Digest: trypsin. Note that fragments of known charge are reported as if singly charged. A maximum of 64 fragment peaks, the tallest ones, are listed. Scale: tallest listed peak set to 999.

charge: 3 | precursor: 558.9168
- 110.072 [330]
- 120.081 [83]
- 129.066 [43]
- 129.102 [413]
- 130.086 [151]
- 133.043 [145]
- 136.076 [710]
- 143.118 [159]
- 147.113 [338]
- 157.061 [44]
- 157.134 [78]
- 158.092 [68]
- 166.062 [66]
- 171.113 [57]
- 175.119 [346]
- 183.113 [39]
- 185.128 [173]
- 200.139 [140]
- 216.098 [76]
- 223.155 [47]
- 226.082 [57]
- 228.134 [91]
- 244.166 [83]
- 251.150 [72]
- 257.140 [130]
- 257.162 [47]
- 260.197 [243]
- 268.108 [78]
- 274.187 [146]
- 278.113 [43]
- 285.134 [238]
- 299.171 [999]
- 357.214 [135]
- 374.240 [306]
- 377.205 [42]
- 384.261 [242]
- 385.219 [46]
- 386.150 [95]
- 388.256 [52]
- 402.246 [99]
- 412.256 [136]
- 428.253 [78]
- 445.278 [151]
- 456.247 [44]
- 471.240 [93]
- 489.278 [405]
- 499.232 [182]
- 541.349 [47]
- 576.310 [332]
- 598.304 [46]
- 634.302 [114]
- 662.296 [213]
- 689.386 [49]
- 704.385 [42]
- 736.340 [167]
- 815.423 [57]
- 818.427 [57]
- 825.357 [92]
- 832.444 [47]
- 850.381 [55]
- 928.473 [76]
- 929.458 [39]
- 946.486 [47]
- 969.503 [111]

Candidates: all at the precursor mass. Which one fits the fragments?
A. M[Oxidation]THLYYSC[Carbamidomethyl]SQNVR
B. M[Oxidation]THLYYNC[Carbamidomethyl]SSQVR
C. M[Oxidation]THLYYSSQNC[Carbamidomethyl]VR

B

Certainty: 99%
Labelled peaks: H immonium = 110.07, C(cam) immonium = 133.04, Y immonium = 136.08, y1-17 = 158.09, y1 = 175.12, y2-17 = 257.16, y2 = 274.19, y3-17 = 385.22, b3 = 386.15, y3 = 402.25, a4 = 471.24, y4 = 489.28, b4 = 499.23, y5 = 576.31, a5 = 634.30, b5 = 662.30, y6 = 736.34, b6 = 825.36, y7 = 850.38